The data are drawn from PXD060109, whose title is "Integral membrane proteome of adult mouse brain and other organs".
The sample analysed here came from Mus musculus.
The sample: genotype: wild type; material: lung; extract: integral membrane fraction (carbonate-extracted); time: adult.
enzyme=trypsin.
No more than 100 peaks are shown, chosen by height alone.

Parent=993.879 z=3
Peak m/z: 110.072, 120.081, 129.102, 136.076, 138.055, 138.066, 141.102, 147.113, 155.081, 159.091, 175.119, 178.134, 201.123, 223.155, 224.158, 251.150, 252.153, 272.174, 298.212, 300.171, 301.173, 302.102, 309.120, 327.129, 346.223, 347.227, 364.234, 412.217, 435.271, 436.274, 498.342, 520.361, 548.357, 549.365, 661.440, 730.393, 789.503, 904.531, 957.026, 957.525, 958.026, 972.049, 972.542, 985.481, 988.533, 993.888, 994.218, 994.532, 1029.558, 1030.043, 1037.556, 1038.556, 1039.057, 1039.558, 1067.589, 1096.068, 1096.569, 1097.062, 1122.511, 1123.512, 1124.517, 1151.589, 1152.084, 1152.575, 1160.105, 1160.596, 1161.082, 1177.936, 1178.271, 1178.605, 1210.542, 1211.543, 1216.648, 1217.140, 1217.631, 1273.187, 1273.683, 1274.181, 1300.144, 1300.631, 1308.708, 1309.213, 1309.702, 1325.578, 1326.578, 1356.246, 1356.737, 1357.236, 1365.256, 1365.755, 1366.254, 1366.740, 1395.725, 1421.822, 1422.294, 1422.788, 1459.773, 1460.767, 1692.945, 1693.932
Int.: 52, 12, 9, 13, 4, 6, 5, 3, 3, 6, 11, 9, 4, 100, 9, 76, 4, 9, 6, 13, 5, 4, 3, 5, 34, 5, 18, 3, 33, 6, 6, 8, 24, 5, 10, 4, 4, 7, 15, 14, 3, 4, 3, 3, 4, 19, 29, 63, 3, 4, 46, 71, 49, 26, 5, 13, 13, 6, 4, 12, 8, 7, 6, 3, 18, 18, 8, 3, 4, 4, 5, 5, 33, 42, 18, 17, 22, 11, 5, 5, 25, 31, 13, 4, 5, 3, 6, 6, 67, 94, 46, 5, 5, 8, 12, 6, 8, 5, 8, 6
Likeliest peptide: HILAILQDYPSLRPPIDHLC(+57.02)ELLPR
Est. probability: 0.99
Not ruled out: none
Molecular formula: C136H219N37O36S
Calculated monoisotopic mass: 2978.6164 Da
Bonds covered: 13 of 24
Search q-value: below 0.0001
Measured neutral mass: 2978.615 Da
Explained peaks:
110.07,imm. H
136.08,imm. Y
175.12,y1
201.12,int(SL)
223.16,a2
224.16,a2 iso1
251.15,b2
252.15,b2 iso1
272.17,y2
298.21,int(ILA)
346.22,b3-H2O
347.23,b3-H2O iso1
364.23,b3
435.27,b4
436.27,b4 iso1
498.34,y4
520.36,a5
548.36,b5
549.37,b5 iso1
661.44,b6
730.39,y12^2+
789.50,b7
904.53,b8
957.03,y16^2+
957.53,y16^2+ iso1
958.03,y16^2+ iso2
972.05,b17^2+
993.89,p^3+
994.22,p^3+ iso1
1029.56,y17-H2O^2+
1030.04,y17-NH3^2+
1037.56,y8
1038.56,y17^2+
1039.06,y17^2+ iso1
1039.56,y17^2+ iso2
1067.59,b9
1096.07,y18^2+
1096.57,y18^2+ iso1
1097.06,y18^2+ iso2
1151.59,y19-NH3^2+
1152.08,y19-NH3^2+ iso1
1160.11,y19^2+
1160.60,y19^2+ iso1
1216.65,y20^2+
1217.14,y20^2+ iso1
1217.63,y20^2+ iso2
1273.19,y21^2+
1273.68,y21^2+ iso1
1274.18,y21^2+ iso2
1308.71,y22^2+
1309.21,y22^2+ iso1
1356.25,y23-H2O^2+
1356.74,y23-NH3^2+
1357.24,y23-NH3^2+ iso1
1365.26,y23^2+
1365.76,y23^2+ iso1
1366.25,y23^2+ iso2
1459.77,y12
1460.77,y12 iso1